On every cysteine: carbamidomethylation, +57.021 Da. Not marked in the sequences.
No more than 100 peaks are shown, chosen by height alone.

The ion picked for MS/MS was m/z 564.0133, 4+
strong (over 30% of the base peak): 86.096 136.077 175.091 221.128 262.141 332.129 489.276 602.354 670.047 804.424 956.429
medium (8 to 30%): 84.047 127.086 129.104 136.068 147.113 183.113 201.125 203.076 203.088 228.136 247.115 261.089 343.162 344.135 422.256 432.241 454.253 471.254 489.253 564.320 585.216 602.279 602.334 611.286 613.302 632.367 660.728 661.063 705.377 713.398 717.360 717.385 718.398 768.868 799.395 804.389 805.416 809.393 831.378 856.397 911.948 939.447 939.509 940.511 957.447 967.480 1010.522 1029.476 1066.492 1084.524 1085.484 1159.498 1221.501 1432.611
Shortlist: {"AMEVDERPTEQYSDIGGLDK": 0.99}
Modifications: none
Mass error: -1.2 ppm
Intensity explained: 45%
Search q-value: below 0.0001
Source protein: 26S proteasome regulatory subunit 6A (PSMC3, P17980)
Residues: 174-193
Residues the ladder does not order: A1-M2, D5-R7, P8-T9, E10-Q11, G17-L18
What each peak is: y1 (147.113), y2 (262.141), y4 (432.241), y5 (489.276), y6 (602.354), y7 (717.385), y8 (804.424), y9 (967.480), y16(2+) (911.948), b2 (203.088), b3 (332.129), b7 (831.378), b9 (1029.476), y1-H2O (129.104), y5-H2O (471.254), b12-NH3 (1432.611), a2 (175.091), internal IGG (228.136), internal DIGG (343.162), imm(E-H2O) (84.047), imm(L/I) (86.096), imm(Y) (136.077)

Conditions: Species sampled: Homo sapiens. The sample: material: induced pluripotent stem cells; strain: 32R1-P32. For digestion, trypsin was used. Analysis was carried out on TripleTOF 5600.